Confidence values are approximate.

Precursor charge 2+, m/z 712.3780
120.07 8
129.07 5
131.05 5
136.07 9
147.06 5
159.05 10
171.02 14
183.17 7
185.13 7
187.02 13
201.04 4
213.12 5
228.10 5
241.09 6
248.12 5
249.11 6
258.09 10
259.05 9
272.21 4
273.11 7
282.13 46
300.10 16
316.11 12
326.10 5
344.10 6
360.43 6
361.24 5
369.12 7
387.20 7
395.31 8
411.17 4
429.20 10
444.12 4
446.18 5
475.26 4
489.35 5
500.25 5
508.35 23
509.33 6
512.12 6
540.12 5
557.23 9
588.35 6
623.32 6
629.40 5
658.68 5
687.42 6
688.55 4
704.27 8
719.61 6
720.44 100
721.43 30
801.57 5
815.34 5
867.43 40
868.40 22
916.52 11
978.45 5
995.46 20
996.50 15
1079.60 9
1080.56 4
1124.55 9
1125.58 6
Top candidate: LGEEQFPDLIPR[+10.0083]
Confidence: 99%
Modifications: a heavy SILAC label on R12
Share of listed intensity explained: 62%
Bonds covered: 10 of 11
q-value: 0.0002
From protein: eIF-2-alpha kinase activator GCN1 (GCN1, P33892)
Residues: 1638-1649
Protein's organism: Saccharomyces cerevisiae
Order taken from the database: L1-G2
Assigned peaks:
120.07 8 immonium F
129.07 5 none
131.05 5 none
136.07 9 none
147.06 5 none
159.05 10 none
171.02 14 b(2)
183.17 7 none
185.13 7 y(1)
187.02 13 none
201.04 4 none
213.12 5 none
228.10 5 none
241.09 6 none
248.12 5 none
249.11 6 none
258.09 10 none
259.05 9 none
272.21 4 a(3)
273.11 7 none
282.13 46 y(2)
300.10 16 b(3)
316.11 12 none
326.10 5 none
344.10 6 none
360.43 6 none
361.24 5 none
369.12 7 none
387.20 7 none
395.31 8 y(3)
411.17 4 b(4)-18
429.20 10 b(4)
444.12 4 none
446.18 5 none
475.26 4 none
489.35 5 none
500.25 5 none
508.35 23 y(4)
509.33 6 y(4) iso1
512.12 6 none
540.12 5 b(5)-17
557.23 9 b(5)
588.35 6 none
623.32 6 y(5)
629.40 5 none
658.68 5 none
687.42 6 none
688.55 4 none
704.27 8 b(6)
719.61 6 none
720.44 100 y(6)
721.43 30 y(6) iso1
801.57 5 none
815.34 5 none
867.43 40 y(7)
868.40 22 y(7) iso1
916.52 11 none
978.45 5 y(8)-17
995.46 20 y(8)
996.50 15 y(8) iso1
1079.60 9 none
1080.56 4 none
1124.55 9 y(9)
1125.58 6 none

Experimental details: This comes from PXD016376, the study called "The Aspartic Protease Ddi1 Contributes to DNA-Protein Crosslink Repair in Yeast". Origin (species): Saccharomyces cerevisiae. Experimental condition: material: chromatin fraction. Enzymatic digestion was performed using trypsin. Note that the data were acquired on Orbitrap Fusion with HCD fragmentation. Fragments were measured at unit resolution, so match them within 0.5 m/z.